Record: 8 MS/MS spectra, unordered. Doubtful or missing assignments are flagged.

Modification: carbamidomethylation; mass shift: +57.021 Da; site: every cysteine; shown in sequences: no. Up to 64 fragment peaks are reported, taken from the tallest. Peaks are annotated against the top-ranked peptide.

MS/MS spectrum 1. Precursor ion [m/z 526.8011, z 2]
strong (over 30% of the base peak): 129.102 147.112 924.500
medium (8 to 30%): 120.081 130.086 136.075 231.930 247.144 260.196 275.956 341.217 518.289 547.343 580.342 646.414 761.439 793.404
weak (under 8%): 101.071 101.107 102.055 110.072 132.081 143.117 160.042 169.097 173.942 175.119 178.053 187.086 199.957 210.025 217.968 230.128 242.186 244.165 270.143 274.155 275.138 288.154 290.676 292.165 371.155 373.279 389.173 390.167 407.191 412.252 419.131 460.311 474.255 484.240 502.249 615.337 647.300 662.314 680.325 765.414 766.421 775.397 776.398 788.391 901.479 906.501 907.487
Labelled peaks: 101.107 a1 | 129.102 y1-H2O | 130.086 y1-NH3 | 136.075 imm. Y | 147.112 y1 | 242.186 y2-H2O | 260.196 y2 | 270.143 internal-SVT-H2O | 274.155 b2-H2O | 275.138 b2-NH3 | 288.154 internal-SVT | 292.165 b2 | 390.167 b3-NH3 | 407.191 b3 | 460.311 y4 | 518.289 precursor-NH3²⁺ | 547.343 y5 | 646.414 y6 | 761.439 y7 | 765.414 a7 | 775.397 b7-H2O | 793.404 b7 | 924.500 y8
Candidate: KYDVSVTLK - 99%
Source protein: Sodium channel regulatory subunit beta-2 (Scn2b, Q56A07)
Cleavage: one end was not made by the enzyme
Order taken from the database: V6-T7

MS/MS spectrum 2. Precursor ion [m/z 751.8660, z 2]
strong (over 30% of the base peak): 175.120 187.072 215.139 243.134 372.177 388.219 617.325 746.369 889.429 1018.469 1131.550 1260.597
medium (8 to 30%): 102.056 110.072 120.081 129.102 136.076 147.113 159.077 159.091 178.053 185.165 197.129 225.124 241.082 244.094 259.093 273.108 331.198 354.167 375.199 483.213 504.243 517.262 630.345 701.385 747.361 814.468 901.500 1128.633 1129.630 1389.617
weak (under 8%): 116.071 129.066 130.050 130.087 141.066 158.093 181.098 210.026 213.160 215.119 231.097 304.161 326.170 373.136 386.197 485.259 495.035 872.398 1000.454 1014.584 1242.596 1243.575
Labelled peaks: 102.056 imm. E | 158.093 y1-NH3 | 175.120 y1 | 215.139 a2 | 225.124 b2-H2O | 231.097 internal-EE-CO | 241.082 internal-EE-H2O | 243.134 b2 | 259.093 internal-EE | 273.108 internal-EE(me) | 304.161 y2 | 354.167 b3-H2O | 372.177 b3 | 375.199 y3 | 485.259 b4 | 504.243 y4 | 617.325 y5 | 746.369 y6 | 872.398 y7-NH3 | 889.429 y7 | 1000.454 y8-H2O | 1018.469 y8 | 1131.550 y9 | 1242.596 y10-H2O | 1243.575 y10-NH3 | 1260.597 y10
Candidate: IEELEE(me)ELEAER - 75%; or IEELEE(me)EIEAER - 15%
These differ only by I and L, which have the same mass.

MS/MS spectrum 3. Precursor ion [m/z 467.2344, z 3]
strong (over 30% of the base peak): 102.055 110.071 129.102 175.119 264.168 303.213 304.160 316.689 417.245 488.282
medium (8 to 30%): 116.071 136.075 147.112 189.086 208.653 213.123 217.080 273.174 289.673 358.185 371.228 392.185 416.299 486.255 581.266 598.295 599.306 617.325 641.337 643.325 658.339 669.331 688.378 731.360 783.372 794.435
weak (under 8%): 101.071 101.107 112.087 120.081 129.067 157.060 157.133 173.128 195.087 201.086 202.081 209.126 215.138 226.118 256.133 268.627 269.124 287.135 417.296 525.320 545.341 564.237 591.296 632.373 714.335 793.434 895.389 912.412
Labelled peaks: 102.055 imm. E | 112.087 imm. R-NH3 | 175.119 y1 | 201.086 internal-EA | 202.081 b2 | 209.126 y3²⁺ | 287.135 y2-NH3 | 304.160 y2 | 358.185 b3 | 392.185 b7²⁺ | 417.245 y3 | 488.282 y4 | 581.266 b5-NH3 | 591.296 y10-NH3²⁺ | 598.295 b5 | 599.306 y5-H2O | 617.325 y5 | 641.337 a6 | 643.325 y11²⁺ | 669.331 b6 | 714.335 y6-NH3 | 731.360 y6 | 783.372 b7 | 895.389 b8-NH3 | 912.412 b8
Candidate: NSRPE(me)ANEALER - 90%
Order taken from the database: P4-E5

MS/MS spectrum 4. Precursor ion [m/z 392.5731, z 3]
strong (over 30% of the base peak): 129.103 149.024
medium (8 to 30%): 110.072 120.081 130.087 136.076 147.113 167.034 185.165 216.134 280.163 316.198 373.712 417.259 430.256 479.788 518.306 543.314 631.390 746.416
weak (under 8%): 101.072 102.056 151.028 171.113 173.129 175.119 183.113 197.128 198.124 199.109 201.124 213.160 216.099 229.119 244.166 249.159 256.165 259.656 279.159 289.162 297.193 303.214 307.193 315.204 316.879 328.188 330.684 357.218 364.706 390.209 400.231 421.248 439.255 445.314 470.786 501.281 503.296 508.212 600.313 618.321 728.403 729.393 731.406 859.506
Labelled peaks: 101.072 imm. Q | 175.119 y1 | 198.124 b2-H2O | 199.109 b2-NH3 | 216.134 b2 | 297.193 b3-H2O | 307.193 y5-H2O²⁺ | 315.204 b3 | 316.198 y5²⁺ | 328.188 internal-VID | 364.706 y6-H2O²⁺ | 373.712 y6²⁺ | 421.248 y7-H2O²⁺ | 430.256 y7²⁺ | 470.786 y8-H2O²⁺ | 479.788 y8²⁺ | 543.314 b5 | 631.390 y5 | 728.403 y6-H2O | 729.393 y6-NH3 | 746.416 y6 | 859.506 y7
Candidate: KSVIDSLKQR via the M+2 peak - 45%; or KVSIDSLKQR via the M+2 peak - 15%; or another sequence or form - 40%
Two adjacent residues could be the other way round.

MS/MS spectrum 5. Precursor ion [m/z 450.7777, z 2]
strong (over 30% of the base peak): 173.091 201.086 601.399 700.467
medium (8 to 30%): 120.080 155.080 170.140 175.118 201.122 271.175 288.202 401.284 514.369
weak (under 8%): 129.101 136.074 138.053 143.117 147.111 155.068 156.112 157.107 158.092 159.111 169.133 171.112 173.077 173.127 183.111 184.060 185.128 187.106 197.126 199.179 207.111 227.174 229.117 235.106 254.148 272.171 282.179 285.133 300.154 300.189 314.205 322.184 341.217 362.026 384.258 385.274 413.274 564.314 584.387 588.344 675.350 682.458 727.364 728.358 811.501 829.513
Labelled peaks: 157.107 y1-H2O | 158.092 y1-NH3 | 159.111 internal-VS-CO | 173.091 a2 | 173.127 internal-SL-CO | 175.118 y1 | 183.111 internal-SL-H2O | 184.060 b2-NH3 | 187.106 internal-VS | 199.179 internal-LL-CO | 201.086 b2 | 201.122 internal-SL | 227.174 internal-LL | 229.117 internal-Q(deam)V | 271.175 y2-NH3 | 282.179 internal-VSL-H2O | 288.202 y2 | 300.154 b3 | 300.189 internal-VSL | 314.205 internal-SLL | 384.258 y3-NH3 | 401.284 y3 | 413.274 internal-VSLL | 514.369 y4 | 601.399 y5 | 682.458 y6-H2O | 700.467 y6 | 811.501 y7-H2O | 829.513 y7
Candidate: AQ(deam)VSLLIR - 99%
Source protein: Prohibitin-2 (PHB2, Q99623)
Order taken from the database: none

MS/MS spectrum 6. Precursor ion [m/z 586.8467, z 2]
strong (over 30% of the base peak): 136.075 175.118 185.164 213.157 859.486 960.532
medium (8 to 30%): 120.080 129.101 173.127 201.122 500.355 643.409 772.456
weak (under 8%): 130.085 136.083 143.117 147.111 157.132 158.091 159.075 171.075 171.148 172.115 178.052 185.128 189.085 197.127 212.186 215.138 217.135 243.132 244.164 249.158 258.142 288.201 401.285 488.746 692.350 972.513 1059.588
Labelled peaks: 158.091 y1-NH3 | 171.075 internal-TS-H2O | 173.127 internal-VT-CO | 175.118 y1 | 185.164 a2 | 189.085 internal-TS | 201.122 internal-VT | 213.157 b2 | 215.138 internal-E(me)V-CO | 243.132 internal-E(me)V | 288.201 y2 | 401.285 y3 | 500.355 y4 | 643.409 y5 | 772.456 y6 | 859.486 y7 | 960.532 y8 | 1059.588 y9
Candidate: IVTSEE(me)VIIR - 90%
Order taken from the database: none

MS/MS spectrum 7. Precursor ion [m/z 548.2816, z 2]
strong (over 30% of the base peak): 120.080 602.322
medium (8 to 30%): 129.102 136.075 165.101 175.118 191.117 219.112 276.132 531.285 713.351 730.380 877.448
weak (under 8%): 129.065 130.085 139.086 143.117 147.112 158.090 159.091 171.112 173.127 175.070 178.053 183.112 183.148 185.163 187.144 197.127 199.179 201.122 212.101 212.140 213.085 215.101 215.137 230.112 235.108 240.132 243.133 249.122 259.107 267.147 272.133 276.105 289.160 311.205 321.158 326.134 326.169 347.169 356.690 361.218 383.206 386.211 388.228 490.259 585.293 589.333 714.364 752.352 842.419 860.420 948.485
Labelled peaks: 120.080 imm. F | 158.090 y1-NH3 | 175.118 y1 | 191.117 a2 | 215.101 internal-AE(me) | 215.137 internal-E(me)V-CO | 219.112 b2 | 243.133 internal-E(me)V | 272.133 y2-NH3 | 276.132 internal-FQ | 289.160 y2 | 347.169 internal-AFQ | 356.690 y6-H2O²⁺ | 388.228 y3 | 531.285 y4 | 585.293 y5-NH3 | 602.322 y5 | 713.351 y6-NH3 | 730.380 y6 | 860.420 y7-NH3 | 877.448 y7 | 948.485 y8
Candidate: FAFQAE(me)VNR - 90%
Order taken from the database: none

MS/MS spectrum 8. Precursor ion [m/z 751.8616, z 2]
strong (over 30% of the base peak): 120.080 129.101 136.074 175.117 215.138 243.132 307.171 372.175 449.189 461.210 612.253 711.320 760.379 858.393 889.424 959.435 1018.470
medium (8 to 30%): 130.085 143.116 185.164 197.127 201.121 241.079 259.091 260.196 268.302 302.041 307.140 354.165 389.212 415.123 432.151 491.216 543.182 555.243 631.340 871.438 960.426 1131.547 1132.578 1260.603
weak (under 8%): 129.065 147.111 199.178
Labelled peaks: 175.117 y1 | 215.138 a2 | 243.132 b2 | 354.165 b3-H2O | 372.175 b3 | 389.212 y3 | 631.340 y5 | 760.379 y6 | 889.424 y7 | 1018.470 y8 | 1131.547 y9 | 1260.603 y10
Candidate: IEELEEELEAE(me)R - 75%; or IEELEEEIEAE(me)R - 15%
These differ only by I and L, which have the same mass.

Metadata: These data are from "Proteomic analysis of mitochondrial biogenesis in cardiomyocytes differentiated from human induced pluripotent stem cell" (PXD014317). The study covers Homo sapiens and Mus musculus. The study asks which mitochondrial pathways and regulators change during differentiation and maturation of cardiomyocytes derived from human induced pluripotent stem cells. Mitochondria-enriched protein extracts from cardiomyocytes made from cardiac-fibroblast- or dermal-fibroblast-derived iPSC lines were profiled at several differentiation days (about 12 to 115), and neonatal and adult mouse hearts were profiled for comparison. Peptides were generated by digestion with trypsin. The data come from Q Exactive.